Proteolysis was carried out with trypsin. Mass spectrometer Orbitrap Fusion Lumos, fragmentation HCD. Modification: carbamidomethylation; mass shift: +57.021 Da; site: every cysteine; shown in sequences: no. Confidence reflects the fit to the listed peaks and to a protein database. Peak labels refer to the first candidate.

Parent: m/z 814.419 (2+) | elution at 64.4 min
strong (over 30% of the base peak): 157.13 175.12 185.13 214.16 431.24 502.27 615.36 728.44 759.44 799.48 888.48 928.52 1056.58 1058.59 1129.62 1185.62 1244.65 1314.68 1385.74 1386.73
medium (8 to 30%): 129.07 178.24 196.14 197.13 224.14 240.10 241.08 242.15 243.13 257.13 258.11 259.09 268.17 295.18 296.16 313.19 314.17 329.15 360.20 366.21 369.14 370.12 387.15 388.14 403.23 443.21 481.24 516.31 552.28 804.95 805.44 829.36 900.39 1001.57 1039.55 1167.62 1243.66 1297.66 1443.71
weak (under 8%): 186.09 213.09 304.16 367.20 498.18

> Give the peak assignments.
175.12 [y1 +R], 360.20 [y3 +NA], 431.24 [y4 +A], 502.27 [y5 +A], 615.36 [y6 +L], 728.44 [y7 +I], 799.48 [y8 +A], 928.52 [y9 +E], 1056.58 [y10 +Q], 1185.62 [y11 +E], 1314.68 [y12 +E], 1443.71 [y13 +E], 185.13 [b2 +AL], 314.17 [b3 +E], 443.21 [b4 +E], 829.36 [b7 +EQE], 900.39 [b8 +A], 1039.55 [y10-NH3], 1167.62 [y11-H2O], 296.16 [b3-H2O], 157.13 [a2], 186.09 [int. AN], 240.10 [int. EQ-H2O], 241.08 [int. EE-H2O], 243.13 [int. LE], 257.13 [int. AAN], 258.11 [int. EQ], 259.09 [int. EE], 329.15 [int. QEA], 369.14 [int. EEQ-H2O], 370.12 [int. EEE-H2O], 387.15 [int. EEQ], 388.14 [int. EEE]

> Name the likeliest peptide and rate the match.
ALEEEQEAILAANAR
Match confidence: 99%
Also possible: none

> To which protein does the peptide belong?
Gamma-glutamyl phosphate reductase (proA, Q2RKZ6), residues 39 to 53; number of other genes with the same peptide: 1.

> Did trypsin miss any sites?
It has none.

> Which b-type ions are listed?
b2, b3, b4, b7 and b8.